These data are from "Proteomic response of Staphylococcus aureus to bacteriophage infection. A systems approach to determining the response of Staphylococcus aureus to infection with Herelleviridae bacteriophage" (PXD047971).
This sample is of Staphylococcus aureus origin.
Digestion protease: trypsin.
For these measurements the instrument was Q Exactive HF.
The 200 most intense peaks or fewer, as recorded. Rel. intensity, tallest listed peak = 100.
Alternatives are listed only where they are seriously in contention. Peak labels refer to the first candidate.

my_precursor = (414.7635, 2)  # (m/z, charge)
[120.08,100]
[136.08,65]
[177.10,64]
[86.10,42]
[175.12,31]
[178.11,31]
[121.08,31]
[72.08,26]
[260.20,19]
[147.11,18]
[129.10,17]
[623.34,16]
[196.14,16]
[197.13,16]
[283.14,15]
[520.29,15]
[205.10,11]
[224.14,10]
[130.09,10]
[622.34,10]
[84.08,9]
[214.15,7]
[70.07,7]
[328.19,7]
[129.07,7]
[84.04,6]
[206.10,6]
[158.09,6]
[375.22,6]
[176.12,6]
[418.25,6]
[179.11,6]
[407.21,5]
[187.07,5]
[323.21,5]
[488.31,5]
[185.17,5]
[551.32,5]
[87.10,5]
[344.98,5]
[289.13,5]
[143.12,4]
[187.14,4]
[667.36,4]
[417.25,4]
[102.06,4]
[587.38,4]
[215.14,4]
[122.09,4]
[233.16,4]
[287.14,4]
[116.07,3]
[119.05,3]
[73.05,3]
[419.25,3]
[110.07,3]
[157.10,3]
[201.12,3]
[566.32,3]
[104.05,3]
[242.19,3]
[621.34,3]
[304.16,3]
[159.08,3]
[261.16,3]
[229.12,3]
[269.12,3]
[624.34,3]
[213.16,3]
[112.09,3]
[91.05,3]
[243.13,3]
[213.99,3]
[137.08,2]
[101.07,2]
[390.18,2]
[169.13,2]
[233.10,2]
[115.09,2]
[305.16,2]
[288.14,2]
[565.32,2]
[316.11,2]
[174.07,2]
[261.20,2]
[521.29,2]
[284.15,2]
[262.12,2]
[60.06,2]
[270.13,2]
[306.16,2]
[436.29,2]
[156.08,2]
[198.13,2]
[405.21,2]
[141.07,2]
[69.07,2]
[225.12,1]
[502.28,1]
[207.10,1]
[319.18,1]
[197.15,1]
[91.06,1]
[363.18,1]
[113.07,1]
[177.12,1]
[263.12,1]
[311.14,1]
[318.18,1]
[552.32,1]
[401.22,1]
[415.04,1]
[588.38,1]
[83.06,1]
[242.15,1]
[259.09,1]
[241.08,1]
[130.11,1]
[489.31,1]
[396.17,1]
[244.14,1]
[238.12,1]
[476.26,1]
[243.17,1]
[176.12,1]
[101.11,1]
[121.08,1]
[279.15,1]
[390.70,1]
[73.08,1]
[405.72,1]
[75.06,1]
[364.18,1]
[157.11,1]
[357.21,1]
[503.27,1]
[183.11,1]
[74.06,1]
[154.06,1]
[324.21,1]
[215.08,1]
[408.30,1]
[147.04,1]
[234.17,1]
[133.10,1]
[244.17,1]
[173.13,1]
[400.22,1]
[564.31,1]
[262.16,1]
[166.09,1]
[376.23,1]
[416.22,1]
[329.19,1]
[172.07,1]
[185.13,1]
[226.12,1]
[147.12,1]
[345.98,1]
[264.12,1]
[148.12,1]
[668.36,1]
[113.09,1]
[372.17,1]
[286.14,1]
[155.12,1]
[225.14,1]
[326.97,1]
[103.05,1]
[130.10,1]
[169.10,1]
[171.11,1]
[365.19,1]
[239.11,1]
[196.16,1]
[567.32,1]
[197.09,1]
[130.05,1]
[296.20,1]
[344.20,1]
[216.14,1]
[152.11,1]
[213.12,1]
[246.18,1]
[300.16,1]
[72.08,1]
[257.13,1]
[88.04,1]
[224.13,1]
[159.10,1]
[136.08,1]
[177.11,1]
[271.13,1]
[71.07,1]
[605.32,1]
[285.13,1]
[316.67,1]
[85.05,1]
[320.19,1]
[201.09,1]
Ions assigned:
V immonium: 72.08
V immonium isotope: 73.08
Q-17 immonium: 84.04
K-17 immonium: 84.08
Q-17 immonium isotope: 85.05
L/I immonium: 86.10
L/I immonium isotope: 87.10
D immonium: 88.04
a1: 101.07
K immonium: 101.11
y1-18: 129.10
y1-17: 130.09
y1: 147.11
y1 isotope: 148.12
a2: 214.15
b2-18: 224.14
b2-17: 225.12
b2-18 isotope: 225.14
b2: 242.15
y2-18: 242.19
y2-17: 243.17
y2: 260.20
y2 isotope: 261.20
b3-18: 323.21
b3-18 isotope: 324.21
internal VLD: 328.19
internal VLD isotope: 329.19
y3-18: 357.21
y3: 375.22
y3 isotope: 376.23
b4-18: 436.29
y4: 488.31
y4 isotope: 489.31
b5-18: 551.32
b5-18 isotope: 552.32
y5: 587.38
y5 isotope: 588.38
Matches: {"QIVLDLK": "high, 98%"}
Molecular formula: C38H69N9O11
Precursor error: +1.0 ppm
Matched intensity: 24%
Bonds covered: 5 of 6
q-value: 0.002
Further peaks fit a co-eluting peptide: GFGFIER, charge 2, m/z 413.22; its peaks: y1 175.12, b2 205.10, b3 262.12, y2 304.16, y3 417.25, y4 564.31, y5 621.34